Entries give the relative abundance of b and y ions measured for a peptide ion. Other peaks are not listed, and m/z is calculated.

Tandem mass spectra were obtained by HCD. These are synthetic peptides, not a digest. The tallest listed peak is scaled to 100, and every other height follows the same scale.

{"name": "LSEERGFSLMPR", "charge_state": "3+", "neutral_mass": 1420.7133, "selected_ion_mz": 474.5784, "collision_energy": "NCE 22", "peak_list": [[201.123, 11, "b2+"], [258.652, 1, "y4++"], [272.172, 4, "y2+"], [302.168, 1, "y5++"], [403.212, 6, "y3+"], [404.213, 1, "y7++"], [410.203, 1, "b7++"], [453.719, 2, "b8++"], [482.263, 1, "y8++"], [510.261, 1, "b9++"], [516.296, 4, "y4+"], [546.785, 9, "y9++"], [603.328, 6, "y5+"], [611.306, 59, "y10++"], [654.822, 100, "y11++"], [672.331, 1, "b6+"], [819.400, 2, "b7+"], [906.432, 2, "b8+"], [1019.516, 1, "b9+"]]}

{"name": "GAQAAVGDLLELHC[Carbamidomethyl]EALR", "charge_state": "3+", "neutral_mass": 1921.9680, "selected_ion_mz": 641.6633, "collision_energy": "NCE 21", "peak_list": [[129.066, 10, "b2+"], [175.119, 1, "y1+"], [257.124, 26, "b3+"], [328.162, 23, "b4+"], [399.199, 28, "b5+"], [449.732, 1, "y7++"], [498.267, 22, "b6+"], [514.253, 5, "y8++"], [555.289, 3, "b7+"], [570.795, 3, "y9++"], [627.337, 7, "y10++"], [648.313, 1, "y5+"], [684.851, 12, "y11++"], [713.361, 100, "y12++"], [762.896, 88, "y13++"], [783.400, 2, "b9+"], [785.372, 3, "y6+"], [798.414, 78, "y14++"], [833.933, 82, "y15++"], [897.962, 9, "y16++"], [898.456, 9, "y7+"], [1027.499, 1, "y8+"]]}

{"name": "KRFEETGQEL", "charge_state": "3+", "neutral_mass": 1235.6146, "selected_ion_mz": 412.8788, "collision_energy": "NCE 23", "peak_list": [[132.102, 49, "y1+"], [261.145, 3, "y2+"], [285.203, 1, "b2+"], [396.206, 3, "b6++"], [424.717, 28, "b7++"], [488.746, 74, "b8++"], [553.267, 100, "b9++"], [561.314, 3, "b4+"], [690.357, 7, "b5+"], [791.405, 4, "b6+"], [848.426, 7, "b7+"], [976.485, 7, "b8+"]]}

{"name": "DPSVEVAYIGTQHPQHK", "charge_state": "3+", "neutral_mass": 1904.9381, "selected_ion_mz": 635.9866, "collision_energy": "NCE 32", "peak_list": [[147.113, 10, "y1+"], [213.087, 28, "b2+"], [284.172, 18, "y2+"], [300.119, 48, "b3+"], [399.187, 7, "b4+"], [412.230, 5, "y3+"], [466.738, 19, "y8++"], [509.283, 69, "y4+"], [523.281, 26, "y9++"], [528.230, 20, "b5+"], [604.812, 32, "y10++"], [627.298, 8, "b6+"], [640.331, 52, "y11++"], [646.342, 14, "y5+"], [689.865, 35, "y12++"], [698.336, 10, "b7+"], [754.386, 53, "y13++"], [774.401, 9, "y6+"], [803.920, 17, "y14++"], [847.436, 22, "y15++"], [861.399, 7, "b8+"], [875.448, 14, "y7+"], [932.470, 100, "y8+"], [1045.554, 45, "y9+"], [1208.617, 23, "y10+"], [1279.654, 23, "y11+"]]}

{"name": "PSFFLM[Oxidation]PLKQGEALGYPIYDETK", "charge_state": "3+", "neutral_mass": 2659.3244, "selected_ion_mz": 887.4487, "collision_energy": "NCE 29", "peak_list": [[147.113, 4, "y1+"], [185.092, 13, "b2+"], [248.160, 7, "y2+"], [332.160, 13, "b3+"], [377.203, 6, "y3+"], [433.219, 20, "y7++"], [479.229, 16, "b4+"], [492.230, 12, "y4+"], [514.750, 3, "y8++"], [592.313, 16, "b5+"], [631.834, 1, "b11++"], [655.293, 22, "y5+"], [696.355, 8, "b12++"], [728.354, 2, "y13++"], [731.874, 11, "b13++"], [739.348, 35, "b6+"], [768.377, 7, "y6+"], [816.926, 5, "b15++"], [836.401, 2, "b7+"], [856.430, 10, "y15++"], [865.430, 100, "y7+"], [898.458, 3, "b16++"], [912.973, 2, "y16++"], [949.485, 10, "b8+"], [961.499, 30, "y17++"], [1003.526, 7, "b18++"], [1028.494, 17, "y8+"], [1035.017, 10, "y18++"], [1077.580, 3, "b9+"], [1085.515, 64, "y9+"], [1091.559, 9, "y19++"], [1165.093, 9, "y20++"], [1198.599, 19, "y10+"], [1238.627, 8, "y21++"], [1269.636, 13, "y11+"], [1282.143, 6, "y22++"], [1391.703, 3, "b12+"], [1398.679, 3, "y12+"], [1455.700, 10, "y13+"], [1462.740, 3, "b13+"], [1583.759, 3, "y14+"], [1632.845, 2, "b15+"], [1795.909, 2, "b16+"]]}

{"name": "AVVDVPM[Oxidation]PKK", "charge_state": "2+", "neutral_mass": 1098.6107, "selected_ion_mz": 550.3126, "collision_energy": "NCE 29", "peak_list": [[147.113, 7, "y1+"], [171.113, 90, "b2+"], [270.181, 12, "b3+"], [275.208, 2, "y2+"], [308.678, 3, "y5++"], [358.212, 13, "y6++"], [372.261, 22, "y3+"], [385.208, 34, "b4+"], [415.726, 3, "y7++"], [465.260, 60, "y8++"], [484.277, 7, "b5+"], [514.794, 8, "y9++"], [519.296, 4, "y4+"], [616.349, 100, "y5+"], [715.417, 36, "y6+"], [728.365, 1, "b7+"], [830.444, 78, "y7+"], [929.512, 79, "y8+"], [953.512, 1, "b9+"], [1028.581, 1, "y9+"]]}